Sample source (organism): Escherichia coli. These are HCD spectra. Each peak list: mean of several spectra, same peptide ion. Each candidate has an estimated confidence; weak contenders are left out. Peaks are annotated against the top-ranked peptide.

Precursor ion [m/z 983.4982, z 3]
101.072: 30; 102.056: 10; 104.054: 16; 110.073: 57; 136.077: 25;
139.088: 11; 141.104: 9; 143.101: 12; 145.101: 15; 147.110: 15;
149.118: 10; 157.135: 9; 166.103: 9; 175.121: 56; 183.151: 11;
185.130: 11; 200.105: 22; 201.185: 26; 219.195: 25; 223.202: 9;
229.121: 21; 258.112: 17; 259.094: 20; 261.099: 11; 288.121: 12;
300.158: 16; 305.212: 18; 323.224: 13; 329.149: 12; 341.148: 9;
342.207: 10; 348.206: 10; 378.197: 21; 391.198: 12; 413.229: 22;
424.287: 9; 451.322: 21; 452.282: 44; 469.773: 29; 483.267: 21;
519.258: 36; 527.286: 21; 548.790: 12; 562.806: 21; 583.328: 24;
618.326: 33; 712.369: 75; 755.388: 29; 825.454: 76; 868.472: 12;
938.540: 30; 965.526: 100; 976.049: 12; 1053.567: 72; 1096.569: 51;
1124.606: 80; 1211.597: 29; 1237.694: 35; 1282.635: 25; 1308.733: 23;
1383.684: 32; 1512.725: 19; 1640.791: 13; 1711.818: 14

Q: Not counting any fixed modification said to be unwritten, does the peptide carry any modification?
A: Yes, it carries an iTRAQ 8-plex tag on the N-terminus.

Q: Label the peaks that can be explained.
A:
175.121 → y1 +R
391.198 → y3 +TD
519.258 → y4 +Q
618.326 → y5 +V
755.388 → y6 +H
378.197 → y6^2+
868.472 → y7 +L
965.526 → y8 +P
483.267 → y8^2+
1096.569 → y9 +M
548.790 → y9^2+
1211.597 → y10 +D
1282.635 → y11 +A
1383.684 → y12 +T
1512.725 → y13 +E
1640.791 → y14 +Q
1711.818 → y15 +A
452.282 → b1 +[+304.2054]-F
583.328 → b2 +M
712.369 → b3 +E
825.454 → b4 +L
938.540 → b5 +I
1053.567 → b6 +D
1124.606 → b7 +A
1237.694 → b8 +L
1308.733 → b9 +A
424.287 → a1
157.135 → internal-AL-CO
185.130 → internal-AL
200.105 → internal-AQ
229.121 → internal-ID
258.112 → internal-QE
288.121 → internal-TAD
300.158 → internal-IDA
329.149 → internal-AQE
342.207 → internal-LID
348.206 → internal-PLH
101.072 → Imm-Q
102.056 → Imm-E
104.054 → Imm-M
110.073 → Imm-H
305.212 → whole tag

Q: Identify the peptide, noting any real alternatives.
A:
1. [+304.2054]-FMELIDALAQETADMPLHVQTDR (99%)

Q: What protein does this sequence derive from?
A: DNA helicase II (uvrD, P03018), residues 461 to 483.

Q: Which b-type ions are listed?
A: b1, b2, b3, b4, b5, b6, b7, b8 and b9.

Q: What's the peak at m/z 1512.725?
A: The annotation at m/z 1512.725 is y13, which stands for the last 13 residues (ETADMPLHVQTDR), charge 1+.